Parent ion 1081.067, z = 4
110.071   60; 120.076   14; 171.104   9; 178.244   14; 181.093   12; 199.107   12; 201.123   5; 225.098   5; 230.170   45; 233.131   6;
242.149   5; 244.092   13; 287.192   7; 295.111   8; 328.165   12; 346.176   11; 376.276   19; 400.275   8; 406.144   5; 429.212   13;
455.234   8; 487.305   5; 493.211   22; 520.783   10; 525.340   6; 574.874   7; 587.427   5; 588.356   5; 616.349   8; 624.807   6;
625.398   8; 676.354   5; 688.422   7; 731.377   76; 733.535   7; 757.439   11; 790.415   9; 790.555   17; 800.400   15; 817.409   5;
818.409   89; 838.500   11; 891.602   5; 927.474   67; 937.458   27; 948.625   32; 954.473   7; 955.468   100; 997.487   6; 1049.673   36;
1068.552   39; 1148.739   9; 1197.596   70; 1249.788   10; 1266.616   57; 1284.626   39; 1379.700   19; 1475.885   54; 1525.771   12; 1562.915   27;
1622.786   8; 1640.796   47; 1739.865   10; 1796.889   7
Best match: (tmt)-GISEDSHLESLQDVGQSAAPTFM(ox)ISPETVTGTGK(tmt)K(tmt) (secure, 99%)
Modified residues: a TMT 6/10/11-plex tag on the N-terminus, oxidation on M23, a TMT 6/10/11-plex tag on K34 and a TMT 6/10/11-plex tag on K35; Molecular formula: C178[13C]12H309N44[15N]3O64S; Calculated mass: 4320.2404 Da; Explained intensity: 90%; Bonds covered: 25 of 34; Organism: Homo sapiens; Measured neutral mass: 4320.239 Da; Order taken from the database: L11-Q12, Q16-M23, P26-E27
Interpreted peaks:
376.276  y1+ +K(tmt)
733.535  y2+ +K(tmt)
790.555  y3+ +G
891.602  y4+ +T
948.625  y5+ +G
1049.673  y6+ +T
525.340  y6++
1148.739  y7+ +V
574.874  y7++
1249.788  y8+ +T
625.398  y8++
1475.885  y10+ +PE
1562.915  y11+ +S
838.500  y12++ +I
287.192  b1+ +(tmt)-G
400.275  b2+ +I
487.305  b3+ +S
616.349  b4+ +E
731.377  b5+ +D
818.409  b6+ +S
955.468  b7+ +H
1068.552  b8+ +L
1197.596  b9+ +E
1284.626  b10+ +S
1525.771  b12+ +LQ
1640.796  b13+ +D
1739.865  b14+ +V
1796.889  b15+ +G
800.400  b6-H2O+
937.458  b7-H2O+
1266.616  b10-H2O+
1379.700  b11-H2O+
1622.786  b13-H2O+
997.487  b17-H2O++
588.356  a4+
790.415  a6+
927.474  a7+
199.107  internal PT
201.123  internal IS
225.098  internal SH
242.149  internal LQ
244.092  internal QD
295.111  internal FM(ox)
328.165  internal PTF-H2O
346.176  internal PTF
493.211  internal PTFM(ox)
110.071  imm H
230.170  tag ion

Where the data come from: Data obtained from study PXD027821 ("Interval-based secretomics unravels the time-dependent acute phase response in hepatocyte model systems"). Taxonomy: Homo sapiens. Conditions of this sample: material: secretome (cell culture supernatant). The protease used was trypsin. Acquisition was done on Q Exactive.